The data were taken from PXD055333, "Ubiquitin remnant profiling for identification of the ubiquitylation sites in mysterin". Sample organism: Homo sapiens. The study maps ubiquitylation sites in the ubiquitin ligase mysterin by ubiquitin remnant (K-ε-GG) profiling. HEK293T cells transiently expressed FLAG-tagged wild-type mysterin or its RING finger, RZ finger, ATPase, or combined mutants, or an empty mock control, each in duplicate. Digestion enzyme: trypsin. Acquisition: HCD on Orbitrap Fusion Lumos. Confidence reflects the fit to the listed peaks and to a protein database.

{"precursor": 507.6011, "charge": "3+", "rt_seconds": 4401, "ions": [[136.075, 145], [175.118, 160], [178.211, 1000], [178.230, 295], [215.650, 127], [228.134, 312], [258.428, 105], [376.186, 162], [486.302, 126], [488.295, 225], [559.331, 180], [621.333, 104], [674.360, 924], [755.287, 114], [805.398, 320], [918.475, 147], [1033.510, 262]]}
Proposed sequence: VQIFDLMDAK[+114.0429]AR, probability 99%
Modified residues: a diglycine remnant of ubiquitin on K10; Intensity explained: 57%; Backbone bonds with an ion: 8 of 11; Protein: Serine/threonine-protein kinase Nek7 (NEK7, Q8TDX7); Location: 65-76; Precursor neutral mass: 1519.781 Da
What each peak is: {"y1+": 175.118, "y4+": 559.331, "y5+": 674.360, "y6+": 805.398, "y7+": 918.475, "b2+": 228.134, "b4+": 488.295, "b9+": 1033.510, "int(IFD)": 376.186}